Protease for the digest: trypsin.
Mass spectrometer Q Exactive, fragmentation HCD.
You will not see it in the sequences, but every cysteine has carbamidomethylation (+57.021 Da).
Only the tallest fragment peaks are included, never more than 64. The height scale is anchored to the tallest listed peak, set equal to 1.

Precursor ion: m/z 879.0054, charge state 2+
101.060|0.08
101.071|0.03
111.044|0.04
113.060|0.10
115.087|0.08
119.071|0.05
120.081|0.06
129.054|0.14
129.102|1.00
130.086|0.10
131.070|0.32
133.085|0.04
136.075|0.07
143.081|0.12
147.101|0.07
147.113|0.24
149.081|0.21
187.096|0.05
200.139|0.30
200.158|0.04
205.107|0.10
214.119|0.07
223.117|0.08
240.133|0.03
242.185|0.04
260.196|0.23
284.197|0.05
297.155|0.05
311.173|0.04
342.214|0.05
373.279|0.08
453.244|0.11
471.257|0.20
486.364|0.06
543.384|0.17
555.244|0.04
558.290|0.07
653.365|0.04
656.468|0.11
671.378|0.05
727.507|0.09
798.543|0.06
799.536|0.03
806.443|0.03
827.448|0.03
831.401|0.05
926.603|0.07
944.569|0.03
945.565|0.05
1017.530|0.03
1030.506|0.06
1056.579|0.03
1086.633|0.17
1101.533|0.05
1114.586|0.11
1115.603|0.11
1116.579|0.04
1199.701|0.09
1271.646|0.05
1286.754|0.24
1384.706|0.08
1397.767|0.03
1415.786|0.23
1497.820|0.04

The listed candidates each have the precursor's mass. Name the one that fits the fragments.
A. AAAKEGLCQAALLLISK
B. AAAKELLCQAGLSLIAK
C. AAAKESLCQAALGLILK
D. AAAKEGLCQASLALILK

Option C: AAAKESLCQAALGLILK.

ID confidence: very strong, 99%
Matched peaks: imm(Q) at 101.071 | a2 at 115.087 | y1-18 at 129.102 | y1-17 at 130.086 | b2 at 143.081 | y1 at 147.113 | internal AK at 200.139 | b3 at 214.119 | y2-18 at 242.185 | y2 at 260.196 | internal LGL at 284.197 | b4 at 342.214 | y3 at 373.279 | b5-18 at 453.244 | b5 at 471.257 | y4 at 486.364 | y5 at 543.384 | b6 at 558.290 | b7-18 at 653.365 | y6 at 656.468 | b7 at 671.378 | y7 at 727.507 | y8 at 798.543 | b8 at 831.401 | y9 at 926.603 | b10 at 1030.506 | y10 at 1086.633 | b11 at 1101.533 | y11 at 1199.701 | b13 at 1271.646 | y12 at 1286.754 | b14 at 1384.706 | y13-18 at 1397.767 | y13 at 1415.786 | b15 at 1497.820